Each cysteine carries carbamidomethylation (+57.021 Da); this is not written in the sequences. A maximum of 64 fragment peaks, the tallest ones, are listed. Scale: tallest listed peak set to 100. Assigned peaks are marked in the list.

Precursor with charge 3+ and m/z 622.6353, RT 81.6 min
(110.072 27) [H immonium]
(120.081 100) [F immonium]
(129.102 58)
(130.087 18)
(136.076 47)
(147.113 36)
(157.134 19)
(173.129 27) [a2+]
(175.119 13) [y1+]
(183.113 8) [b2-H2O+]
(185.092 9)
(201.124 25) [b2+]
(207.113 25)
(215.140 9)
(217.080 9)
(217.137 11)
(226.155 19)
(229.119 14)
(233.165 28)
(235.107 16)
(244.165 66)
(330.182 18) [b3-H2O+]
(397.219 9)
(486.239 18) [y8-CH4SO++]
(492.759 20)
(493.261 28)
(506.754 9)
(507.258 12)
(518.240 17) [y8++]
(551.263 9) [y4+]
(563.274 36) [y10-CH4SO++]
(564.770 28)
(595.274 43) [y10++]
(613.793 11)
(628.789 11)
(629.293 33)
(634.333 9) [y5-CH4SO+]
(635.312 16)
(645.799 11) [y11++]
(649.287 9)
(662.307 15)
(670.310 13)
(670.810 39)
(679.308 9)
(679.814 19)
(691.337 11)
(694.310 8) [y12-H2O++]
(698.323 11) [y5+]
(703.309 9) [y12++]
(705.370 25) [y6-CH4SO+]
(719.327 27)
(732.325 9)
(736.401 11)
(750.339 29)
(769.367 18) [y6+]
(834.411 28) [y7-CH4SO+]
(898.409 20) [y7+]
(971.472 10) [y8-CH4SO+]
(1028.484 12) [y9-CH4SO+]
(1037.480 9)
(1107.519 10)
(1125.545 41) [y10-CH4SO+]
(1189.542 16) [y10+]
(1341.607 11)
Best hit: ISFIDTPGHEAFTQM[Oxidation]R 0.99
Chemical formula: C82H124N22O26S
Intensity explained: 42%
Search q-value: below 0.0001
Protein's organism: Helicobacter cinaedi
Residues whose order the peaks leave open: I1-S2, F3-I4, P7-G8, T13-M15

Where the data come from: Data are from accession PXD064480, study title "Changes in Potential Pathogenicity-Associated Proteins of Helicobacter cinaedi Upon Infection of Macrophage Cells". Taxonomy: Helicobacter cinaedi CCUG 18818 = ATCC BAA-847. Bacterial cells lysed in SDS/urea, reduced with DTT, alkylated with iodoacetamide, trypsin digested, StageTip desalted; nanoLC on 50 cm C18 column, Q Exactive HF-X DDA top-15 HCD; Mascot and X! Tandem search. The sample: strain: ATCC BAA-847. Protein digestion was performed with trypsin.